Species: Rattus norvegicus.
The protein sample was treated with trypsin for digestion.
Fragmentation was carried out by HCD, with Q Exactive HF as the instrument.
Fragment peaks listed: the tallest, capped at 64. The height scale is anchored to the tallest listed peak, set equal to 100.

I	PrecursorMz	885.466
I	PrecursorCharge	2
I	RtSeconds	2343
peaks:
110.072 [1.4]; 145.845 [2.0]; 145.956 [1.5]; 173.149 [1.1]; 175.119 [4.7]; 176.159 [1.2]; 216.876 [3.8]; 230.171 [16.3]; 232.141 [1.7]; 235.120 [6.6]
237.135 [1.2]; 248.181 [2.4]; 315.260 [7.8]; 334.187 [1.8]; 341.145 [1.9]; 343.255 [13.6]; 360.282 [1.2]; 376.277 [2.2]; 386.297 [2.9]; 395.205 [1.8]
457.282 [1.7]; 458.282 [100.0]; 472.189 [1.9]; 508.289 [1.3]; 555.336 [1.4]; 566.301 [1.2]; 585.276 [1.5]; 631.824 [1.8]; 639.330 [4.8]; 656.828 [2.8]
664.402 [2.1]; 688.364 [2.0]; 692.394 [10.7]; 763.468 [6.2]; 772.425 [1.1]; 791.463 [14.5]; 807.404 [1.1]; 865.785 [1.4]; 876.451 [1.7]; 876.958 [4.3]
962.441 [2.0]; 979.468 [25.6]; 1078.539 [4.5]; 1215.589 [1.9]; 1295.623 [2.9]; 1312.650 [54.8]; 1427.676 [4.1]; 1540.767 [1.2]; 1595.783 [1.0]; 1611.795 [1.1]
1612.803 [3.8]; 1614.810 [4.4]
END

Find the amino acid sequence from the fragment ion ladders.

Neutral mass 1768.917 Da (precursor m/z 885.466, 2+).

y series | from C-terminus | start H2O + H+ (19.018):
y1 175.119: +156.101 = R
y2 232.141: +57.022 = G
y3 395.205: +163.064 = Y
y4 508.289: +113.084 = L/I
y5 639.330: +131.041 = M
y 979.468: +340.138 = residues not identified by this step
y 1078.539: +99.071 = V
y 1215.589: +137.050 = H
y 1312.650: +97.061 = P
y 1427.676: +115.026 = D
Final y -> MH+: 342.25 = L/I with the terminal +229.16

b series (read from the N-terminus; start 1.007, a proton):
b1 343.255: +342.248 = L/I with the terminal +229.16
b2 458.282: +115.027 = D
b3 555.336: +97.054 = P
b4 692.394: +137.058 = H
b5 791.463: +99.069 = V

The steps fix [TMT6plex]-LDPHV[gap 340.138]MLYGR, where a mass stands for residues that they leave open. Any L could be I.

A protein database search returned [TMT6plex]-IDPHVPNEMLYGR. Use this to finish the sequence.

PNE accounts for the 340.138 gap (calc. 340.138).
Whole peptide: calculated 1768.913 Da, measured 1768.917.

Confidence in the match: confident, 99%
Peak labels: 175.119 y1; 232.141 y2; 395.205 y3; 508.289 y4; 639.330 y5; 979.468 y8; 1078.539 y9; 1215.589 y10; 1312.650 y11; 656.828 y11++; 1427.676 y12; 343.255 b1; 458.282 b2; 555.336 b3; 692.394 b4; 791.463 b5; 566.301 b8++; 631.824 b9++; 688.364 b10++; 962.441 y8-NH3; 1295.623 y11-NH3; 315.260 a1; 664.402 a4; 763.468 a5; 876.958 precursor-NH3++; 235.120 PH internal; 237.135 HV internal; 334.187 PHV internal; 341.145 PNE internal; 472.189 PNEM internal; 110.072 immonium H; 230.171 tag ion